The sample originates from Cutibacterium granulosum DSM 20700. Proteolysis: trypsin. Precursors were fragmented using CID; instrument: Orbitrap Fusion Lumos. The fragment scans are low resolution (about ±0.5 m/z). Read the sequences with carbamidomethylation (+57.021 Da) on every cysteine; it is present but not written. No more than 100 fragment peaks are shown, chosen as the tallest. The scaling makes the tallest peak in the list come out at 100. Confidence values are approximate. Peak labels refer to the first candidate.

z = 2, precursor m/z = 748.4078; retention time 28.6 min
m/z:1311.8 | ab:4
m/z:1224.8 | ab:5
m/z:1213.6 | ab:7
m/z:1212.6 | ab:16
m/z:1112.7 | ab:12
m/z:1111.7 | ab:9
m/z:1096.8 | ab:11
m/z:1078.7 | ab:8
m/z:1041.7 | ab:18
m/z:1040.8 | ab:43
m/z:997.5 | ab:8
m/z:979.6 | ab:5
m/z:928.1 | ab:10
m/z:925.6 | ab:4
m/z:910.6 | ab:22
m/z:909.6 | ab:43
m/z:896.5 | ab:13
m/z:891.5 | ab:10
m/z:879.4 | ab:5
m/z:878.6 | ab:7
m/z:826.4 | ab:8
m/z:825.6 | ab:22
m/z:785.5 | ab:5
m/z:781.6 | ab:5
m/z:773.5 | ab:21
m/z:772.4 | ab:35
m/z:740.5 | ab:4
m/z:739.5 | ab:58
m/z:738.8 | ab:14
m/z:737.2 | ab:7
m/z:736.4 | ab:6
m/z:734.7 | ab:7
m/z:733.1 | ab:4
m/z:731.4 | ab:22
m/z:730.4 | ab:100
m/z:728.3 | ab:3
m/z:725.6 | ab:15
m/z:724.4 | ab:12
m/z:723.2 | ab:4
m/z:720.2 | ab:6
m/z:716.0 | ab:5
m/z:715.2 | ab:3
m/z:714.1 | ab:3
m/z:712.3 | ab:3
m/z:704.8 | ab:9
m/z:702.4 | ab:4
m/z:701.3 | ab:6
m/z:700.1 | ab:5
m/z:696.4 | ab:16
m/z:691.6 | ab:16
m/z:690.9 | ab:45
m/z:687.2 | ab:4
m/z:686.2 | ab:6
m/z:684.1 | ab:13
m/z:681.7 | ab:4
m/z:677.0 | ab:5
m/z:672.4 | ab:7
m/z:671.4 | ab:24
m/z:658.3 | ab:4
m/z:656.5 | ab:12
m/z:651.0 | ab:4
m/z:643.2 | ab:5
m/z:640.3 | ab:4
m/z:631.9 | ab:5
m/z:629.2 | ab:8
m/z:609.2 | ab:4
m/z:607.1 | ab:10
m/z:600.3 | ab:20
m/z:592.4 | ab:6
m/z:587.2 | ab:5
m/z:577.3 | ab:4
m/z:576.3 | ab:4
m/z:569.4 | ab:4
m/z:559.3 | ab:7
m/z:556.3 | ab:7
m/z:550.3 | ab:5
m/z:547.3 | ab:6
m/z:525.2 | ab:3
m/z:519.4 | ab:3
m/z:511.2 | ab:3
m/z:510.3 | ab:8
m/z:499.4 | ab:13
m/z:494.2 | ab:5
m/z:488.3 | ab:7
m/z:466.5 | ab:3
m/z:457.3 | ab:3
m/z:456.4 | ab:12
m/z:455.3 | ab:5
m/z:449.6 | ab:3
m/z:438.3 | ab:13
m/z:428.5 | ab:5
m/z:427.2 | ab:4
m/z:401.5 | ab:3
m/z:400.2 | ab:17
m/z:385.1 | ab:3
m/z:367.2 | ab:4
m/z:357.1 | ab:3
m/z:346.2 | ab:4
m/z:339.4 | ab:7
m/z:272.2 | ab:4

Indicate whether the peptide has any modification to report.
None to report.

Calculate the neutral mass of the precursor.
Evaluating 2 × (m/z − 1.00728) gives 1494.801 Da.

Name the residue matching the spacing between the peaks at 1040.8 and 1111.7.
Here the gap is 70.9, a match for alanine (A) with its residue mass of 71.0.

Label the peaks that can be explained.
272.2 y2 +RP; 400.2 y4 +GA; 499.4 y5 +V; 600.3 y6 +T; 671.4 y7 +A; 772.4 y8 +T; 909.6 y9 +H; 1040.8 y10 +M; 1111.7 y11 +A; 1212.6 y12 +T; 607.1 y12++; 1311.8 y13 +V; 656.5 y13++; 456.4 b5; 724.4 b7 +MH; 825.6 b8 +T; 896.5 b9 +A; 997.5 b10 +T; 1096.8 b11 +V; 1224.8 b13 +GA; 690.9 b14++ +R; 891.5 y9-H2O; 367.2 b4-H2O; 438.3 b5-H2O; 569.4 b6-H2O; 878.6 b9-H2O; 979.6 b10-H2O; 1078.7 b11-H2O; 559.3 a6; 739.5 precursor-H2O++; 457.3 b5 M+1; 672.4 y7 M+1; 773.5 y8 M+1; 826.4 b8 M+1; 879.4 b9-H2O M+1; 910.6 y9 M+1; 1041.7 y10 M+1; 1213.6 y12 M+1

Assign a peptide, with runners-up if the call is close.
AIVTAMHTATVGARP
ID confidence: near certain, 99%

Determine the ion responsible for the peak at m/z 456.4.
The peak at m/z 456.4 is assigned to b5, which represents the first 5 residues (AIVTA), charge 1+.